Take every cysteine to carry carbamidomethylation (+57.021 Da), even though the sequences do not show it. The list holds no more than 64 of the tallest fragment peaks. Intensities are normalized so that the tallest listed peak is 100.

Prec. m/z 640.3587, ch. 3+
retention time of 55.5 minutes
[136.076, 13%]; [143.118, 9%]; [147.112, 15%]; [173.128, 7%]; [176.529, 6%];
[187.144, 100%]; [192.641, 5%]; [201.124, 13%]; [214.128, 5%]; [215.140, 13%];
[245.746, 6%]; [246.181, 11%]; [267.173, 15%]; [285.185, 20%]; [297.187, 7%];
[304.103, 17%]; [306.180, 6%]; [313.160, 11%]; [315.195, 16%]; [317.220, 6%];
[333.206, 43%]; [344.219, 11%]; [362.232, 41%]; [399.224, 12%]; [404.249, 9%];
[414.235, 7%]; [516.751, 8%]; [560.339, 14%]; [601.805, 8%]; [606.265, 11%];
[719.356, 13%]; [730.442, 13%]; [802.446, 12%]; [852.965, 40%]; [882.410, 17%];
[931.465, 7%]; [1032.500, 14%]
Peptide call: TLTGLRPGTEYGIGVSAVK
How sure: fairly confident, 90%
Competing matches: none
Modifications: none; Molecular formula: C85H143N23O27; Calculated mass: 1918.0524 Da; Error: +1.0 ppm; Share of listed intensity explained: 42%; Bonds covered: 8 of 18; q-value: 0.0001; Organism: Homo sapiens; Stretches of unproven order: T1-L2, G4-Y11, G12-I13, G14-V15
Fragment assignments: a2 at 187.144, y17^2+ at 852.965, y1 at 147.112, y6 at 560.339, immonium Y at 136.076, b2 at 215.140, y8 at 730.442, y16^2+ at 802.446, y2 at 246.181, y4 at 404.249, y3 at 317.220

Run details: The sample originates from Homo sapiens. Recorded for this sample: strain: SGBS; material: differentiating adipocytes (cells); treatment: adipogenic differentiation; extract: acetyl-lysine immunoaffinity enriched peptides. The protease used was trypsin. The measurements were made on Q Exactive HF.